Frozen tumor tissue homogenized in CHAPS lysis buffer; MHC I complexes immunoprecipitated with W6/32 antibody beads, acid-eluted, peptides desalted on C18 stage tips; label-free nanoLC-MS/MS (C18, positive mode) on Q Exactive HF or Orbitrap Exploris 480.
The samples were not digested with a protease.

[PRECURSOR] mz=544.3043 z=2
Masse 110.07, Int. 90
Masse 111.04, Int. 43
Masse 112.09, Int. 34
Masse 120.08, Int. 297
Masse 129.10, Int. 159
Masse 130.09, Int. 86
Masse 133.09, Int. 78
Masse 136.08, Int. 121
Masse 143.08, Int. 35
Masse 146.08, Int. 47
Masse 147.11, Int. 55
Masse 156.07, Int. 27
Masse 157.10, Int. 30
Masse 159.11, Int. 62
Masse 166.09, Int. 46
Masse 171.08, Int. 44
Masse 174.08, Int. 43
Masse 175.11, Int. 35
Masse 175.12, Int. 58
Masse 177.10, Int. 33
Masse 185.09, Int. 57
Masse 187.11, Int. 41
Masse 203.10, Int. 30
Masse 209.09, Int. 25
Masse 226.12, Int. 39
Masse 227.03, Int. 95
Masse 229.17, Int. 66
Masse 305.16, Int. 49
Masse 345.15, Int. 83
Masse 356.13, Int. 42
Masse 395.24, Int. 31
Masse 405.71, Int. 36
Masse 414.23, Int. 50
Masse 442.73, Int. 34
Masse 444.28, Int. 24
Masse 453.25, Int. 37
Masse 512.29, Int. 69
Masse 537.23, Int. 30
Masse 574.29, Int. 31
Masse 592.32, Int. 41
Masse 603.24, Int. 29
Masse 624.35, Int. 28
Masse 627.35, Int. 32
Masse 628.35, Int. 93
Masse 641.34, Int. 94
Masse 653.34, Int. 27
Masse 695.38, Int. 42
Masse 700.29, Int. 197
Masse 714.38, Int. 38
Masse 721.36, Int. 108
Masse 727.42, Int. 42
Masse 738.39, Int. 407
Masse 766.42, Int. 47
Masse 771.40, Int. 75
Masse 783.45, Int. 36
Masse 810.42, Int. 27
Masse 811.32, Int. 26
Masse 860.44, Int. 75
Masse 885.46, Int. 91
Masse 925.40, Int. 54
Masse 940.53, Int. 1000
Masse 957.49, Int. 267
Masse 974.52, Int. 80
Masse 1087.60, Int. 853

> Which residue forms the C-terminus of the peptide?
Phenylalanine, F.

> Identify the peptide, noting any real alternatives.
LPREQAARF (99%)

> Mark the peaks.
166.09 y1; 592.32 y5; 721.36 y6; 974.52 y8; 624.35 b5; 695.38 b6; 766.42 b7; 305.16 y2-NH3; 860.44 y7-NH3; 957.49 y8-NH3; 453.25 b8-NH3²⁺; 1087.60 prec; 112.09 Imm-R-NH3; 120.08 Imm-F

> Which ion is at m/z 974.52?
The identity of the m/z 974.52 peak is y8: the last 8 residues (PREQAARF), charge 1+.

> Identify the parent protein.
Selenide, water dikinase 1 (SEPHS1, P49903), residues 328 to 336; it is shared, with other genes numbering 1.

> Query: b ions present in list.
b5, b6 and b7.